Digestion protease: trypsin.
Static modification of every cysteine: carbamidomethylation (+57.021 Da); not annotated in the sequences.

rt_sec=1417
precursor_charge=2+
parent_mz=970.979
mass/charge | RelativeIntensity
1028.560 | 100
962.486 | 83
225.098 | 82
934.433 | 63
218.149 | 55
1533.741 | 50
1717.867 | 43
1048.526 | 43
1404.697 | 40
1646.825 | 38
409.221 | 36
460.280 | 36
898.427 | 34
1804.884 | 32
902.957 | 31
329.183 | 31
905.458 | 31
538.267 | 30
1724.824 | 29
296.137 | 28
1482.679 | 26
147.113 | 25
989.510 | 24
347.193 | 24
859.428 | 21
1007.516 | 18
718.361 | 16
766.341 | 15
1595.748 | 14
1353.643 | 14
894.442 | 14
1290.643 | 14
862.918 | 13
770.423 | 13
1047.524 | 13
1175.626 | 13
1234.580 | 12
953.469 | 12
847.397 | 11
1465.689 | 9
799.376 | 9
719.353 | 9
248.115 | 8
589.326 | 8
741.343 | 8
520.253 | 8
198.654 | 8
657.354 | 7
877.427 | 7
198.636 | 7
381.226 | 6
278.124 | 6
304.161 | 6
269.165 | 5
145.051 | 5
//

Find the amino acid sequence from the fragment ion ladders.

The precursor's neutral mass is 1939.943 Da, given m/z 970.979 and charge 2+.

y series, C-terminal end first, starting from the mass of water plus a proton (19.018):
y1 147.113: +128.095 = K
y2 218.149: +71.036 = A
y3 347.193: +129.044 = E
y4 460.280: +113.087 = L/I
y5 589.326: +129.046 = E
y6 718.361: +129.035 = E
y7 847.397: +129.036 = E
y8 934.433: +87.036 = S
y9 1047.524: +113.091 = L/I
y10 1175.626: +128.102 = K
Gap between the last y ion and the whole peptide (MH+): 765.32 = unidentified residues

The b ions, taken from the N-terminus, build up from a proton (1.007):
b2 225.098: +224.091 = a gap consistent with H + S
b3 296.137: +71.039 = A
b4 409.221: +113.084 = L/I
b5 538.267: +129.046 = E
b7 766.341: +228.074 = a gap consistent with M + P, or N + N
b8 894.442: +128.101 = K
b9 1007.516: +113.074 = L/I

These steps get as far as [224.091]ALE[228.074]KLSEEELEAK, leaving the gaps open. Mass does not tell L from I, so L stands for either.

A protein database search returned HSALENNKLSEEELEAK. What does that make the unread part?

224.091: HS, 224.091 by calculation
228.074: NN, 228.086 by calculation
Total: 1939.949 Da calculated, 1939.943 Da from the precursor.

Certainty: 0.99
Peak labels:
962.486,prec-NH3(2+)
225.098,b(2)
934.433,y(8)
218.149,y(2)
409.221,b(4)
460.280,y(4)
329.183,y(3)-H2O
538.267,b(5)
296.137,b(3)
147.113,y(1)
989.510,b(9)-H2O
347.193,y(3)
1007.516,b(9)
718.361,y(6)
766.341,b(7)
894.442,b(8)
1047.524,y(9)
1175.626,y(10)
847.397,y(7)
589.326,y(5)
741.343,b(13)(2+)
520.253,b(5)-H2O
877.427,b(8)-NH3
381.226,a(4)
278.124,b(3)-H2O